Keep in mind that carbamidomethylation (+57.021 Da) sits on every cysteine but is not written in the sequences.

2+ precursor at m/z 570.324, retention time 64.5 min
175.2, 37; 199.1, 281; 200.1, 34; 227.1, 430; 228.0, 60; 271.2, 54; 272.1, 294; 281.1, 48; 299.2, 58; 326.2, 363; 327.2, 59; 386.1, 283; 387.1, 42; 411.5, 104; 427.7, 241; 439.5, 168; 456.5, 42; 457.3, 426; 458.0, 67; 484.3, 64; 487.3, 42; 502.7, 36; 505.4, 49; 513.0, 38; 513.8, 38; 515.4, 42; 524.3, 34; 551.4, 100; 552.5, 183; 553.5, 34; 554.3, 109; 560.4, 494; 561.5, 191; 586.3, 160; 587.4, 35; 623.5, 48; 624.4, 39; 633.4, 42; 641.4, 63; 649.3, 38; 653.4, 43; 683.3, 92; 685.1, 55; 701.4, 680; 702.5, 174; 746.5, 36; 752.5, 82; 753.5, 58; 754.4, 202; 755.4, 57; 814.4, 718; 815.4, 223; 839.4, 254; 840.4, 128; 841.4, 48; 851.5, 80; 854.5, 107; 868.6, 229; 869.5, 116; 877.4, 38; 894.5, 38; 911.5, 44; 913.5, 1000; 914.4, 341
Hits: {"LIVIDEANPR": "near certain, 99%"}
Molecular formula: C50H86N14O16
Calculated mass: 1138.6346 Da
Explained intensity: 66%
Cleavages seen: 8 of 9
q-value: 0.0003
Species: Thermaerobacillus caldiproteolyticus
Neutral mass: 1138.633 Da
Marked peaks:
ion	m/z
y8	913.5
y7	814.4
y6	701.4
b2	227.1
y4	457.3
b3	326.2
y8 isotope	914.4
y2	272.1
y3	386.1
a2	199.1
b8	868.6
y7 isotope	815.4
b7	754.4
y6 isotope	702.5
b4	439.5
y5	586.3
b8 isotope	869.5
b5	554.3
b6	683.3
b7 isotope	755.4
y3 isotope	387.1
y1	175.2
y5 isotope	587.4

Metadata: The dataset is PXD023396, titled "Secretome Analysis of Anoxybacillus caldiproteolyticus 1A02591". The sample was taken from Thermaerobacillus caldiproteolyticus. Conditions of this sample: strain: 1A02591; material: culture supernatant (secretome); medium: casein medium (0.3% casein, 0.2% yeast extract, artificial seawater, pH 7.5); time: 12 h growth at 55°C; extract: TCA/acetone precipitated proteins, trypsin digest; genome: JAEILW000000000. Digested with trypsin. MS2 spectra: CID, acquired on LTQ Orbitrap Elite. Fragments were measured at unit resolution, so match them within 0.5 m/z.